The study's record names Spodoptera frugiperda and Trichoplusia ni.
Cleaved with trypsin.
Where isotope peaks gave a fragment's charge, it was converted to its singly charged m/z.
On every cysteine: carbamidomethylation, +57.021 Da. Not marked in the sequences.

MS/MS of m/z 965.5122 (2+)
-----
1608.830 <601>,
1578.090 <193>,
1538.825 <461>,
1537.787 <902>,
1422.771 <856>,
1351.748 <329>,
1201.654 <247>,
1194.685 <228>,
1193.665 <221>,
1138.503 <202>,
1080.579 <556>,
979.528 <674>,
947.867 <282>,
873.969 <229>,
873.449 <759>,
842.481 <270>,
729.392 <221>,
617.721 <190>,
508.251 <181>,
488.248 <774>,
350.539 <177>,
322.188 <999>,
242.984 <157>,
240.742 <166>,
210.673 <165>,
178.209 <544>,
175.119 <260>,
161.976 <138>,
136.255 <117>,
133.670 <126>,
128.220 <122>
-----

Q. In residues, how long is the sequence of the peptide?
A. The peptide has 18 residues.

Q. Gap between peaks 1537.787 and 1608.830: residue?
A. A difference of 71.043 is observed; it matches alanine (A), residue mass 71.037.

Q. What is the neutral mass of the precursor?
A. Computed: 1929.010 Da. Method: (m/z − 1.00728) × 2.

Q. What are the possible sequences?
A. ALHADASALTHILQPSER (99%)

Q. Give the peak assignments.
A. 175.119 [y1], 322.188 [b3], 488.248 [y4], 508.251 [b5], 729.392 [y6], 842.481 [y7], 873.449 [y16^2], 979.528 [y8], 1080.579 [y9], 1193.665 [y10], 1201.654 [b12], 1351.748 [y12], 1422.771 [y13], 1537.787 [y14], 1608.830 [y15]

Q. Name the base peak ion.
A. m/z 322.188 is labelled b3, which refers to the first 3 residues (ALH), charge 1+.

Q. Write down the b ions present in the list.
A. b3, b5 and b12.

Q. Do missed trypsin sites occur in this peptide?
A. No site was missed.

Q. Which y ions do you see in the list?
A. y1, y4, y6, y7, y8, y9, y10, y12, y13, y14, y15 and y16.